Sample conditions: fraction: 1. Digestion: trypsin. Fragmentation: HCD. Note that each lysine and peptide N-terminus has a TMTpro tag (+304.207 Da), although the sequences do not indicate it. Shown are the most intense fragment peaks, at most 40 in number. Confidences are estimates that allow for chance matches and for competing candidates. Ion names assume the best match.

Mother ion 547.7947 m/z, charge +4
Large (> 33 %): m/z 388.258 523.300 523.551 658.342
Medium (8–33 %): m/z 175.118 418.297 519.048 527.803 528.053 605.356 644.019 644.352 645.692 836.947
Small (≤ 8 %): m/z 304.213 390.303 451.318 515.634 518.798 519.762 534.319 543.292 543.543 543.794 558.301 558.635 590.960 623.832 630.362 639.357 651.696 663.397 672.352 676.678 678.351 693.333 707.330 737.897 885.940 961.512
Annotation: 175.118 y1; 304.213 y2++; 388.258 y4++; 390.303 a1; 418.297 b1; 523.300 p-H3PO4++++; 523.551 p-H3PO4++++ 13C; 543.292 p-H2O++++; 543.543 p-NH3++++; 543.794 p-NH3++++ 13C; 590.960 y12+++; 623.832 b8++; 658.342 b9-H3PO4++; 707.330 b9++; 737.897 y10-H3PO4++; 836.947 y12-H3PO4++; 885.940 y12++; 961.512 b6
Best hit: LPTSEEERS(ph)PAKR
Assignment confidence: very strong, 98%
Formula: C78[13C]14H157N22[15N]4O32P
Monoisotopic mass: 2187.1546 Da
Precursor mass error: -2.2 ppm
Share of listed intensity explained: 67%
Backbone bonds with an ion: 6 of 12
Residues the ladder does not order: P2-E6, E7-R8, P10-A11